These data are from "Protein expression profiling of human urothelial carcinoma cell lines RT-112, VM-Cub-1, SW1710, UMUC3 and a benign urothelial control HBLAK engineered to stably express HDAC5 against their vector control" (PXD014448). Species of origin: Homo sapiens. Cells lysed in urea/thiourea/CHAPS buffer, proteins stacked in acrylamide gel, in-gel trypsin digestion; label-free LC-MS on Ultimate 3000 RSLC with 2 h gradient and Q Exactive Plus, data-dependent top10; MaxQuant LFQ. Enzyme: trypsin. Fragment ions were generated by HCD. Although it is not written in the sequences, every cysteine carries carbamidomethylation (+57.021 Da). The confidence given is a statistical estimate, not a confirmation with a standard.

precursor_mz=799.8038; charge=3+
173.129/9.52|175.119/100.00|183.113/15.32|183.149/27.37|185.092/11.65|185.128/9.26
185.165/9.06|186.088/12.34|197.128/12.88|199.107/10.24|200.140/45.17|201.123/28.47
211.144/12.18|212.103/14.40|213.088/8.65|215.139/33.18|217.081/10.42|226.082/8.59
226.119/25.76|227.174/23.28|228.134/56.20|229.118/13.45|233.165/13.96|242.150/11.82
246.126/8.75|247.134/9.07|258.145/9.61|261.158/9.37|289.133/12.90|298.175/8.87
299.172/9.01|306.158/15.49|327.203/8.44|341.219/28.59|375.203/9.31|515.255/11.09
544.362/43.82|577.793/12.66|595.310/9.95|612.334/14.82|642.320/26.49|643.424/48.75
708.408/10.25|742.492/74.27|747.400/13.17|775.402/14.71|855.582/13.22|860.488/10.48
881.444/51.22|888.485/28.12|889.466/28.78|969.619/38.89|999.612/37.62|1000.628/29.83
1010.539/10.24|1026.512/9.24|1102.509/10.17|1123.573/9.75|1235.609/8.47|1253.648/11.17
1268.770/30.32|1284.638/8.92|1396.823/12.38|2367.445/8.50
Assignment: [Acetyl]-VDKNIYIIQGEINIVVGAIKR (0.99)
Modified residues: acetylation on the N-terminus | Chemical formula: C109H185N29O31 | Calculated monoisotopic mass: 2396.3791 Da | Matched intensity: 48% | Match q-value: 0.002 | Source protein: Golgi-specific brefeldin A-resistance guanine nucleotide exchange factor 1 (GBF1, Q92538)
Fragment assignments: y_1 175.119, y_3-NH3²⁺ 200.140, int VGA 228.134, a_2 229.118, int GAI 242.150, int IQG 299.172, int NIV 327.203, int INI 341.219, y_5 544.362, b_5-NH3 595.310, b_5 612.334, y_6 643.424, y_7 742.492, a_6 747.400, b_6 775.402, y_8 855.582, a_7 860.488, b_7 888.485, y_9 969.619, y_12 1268.770, y_13 1396.823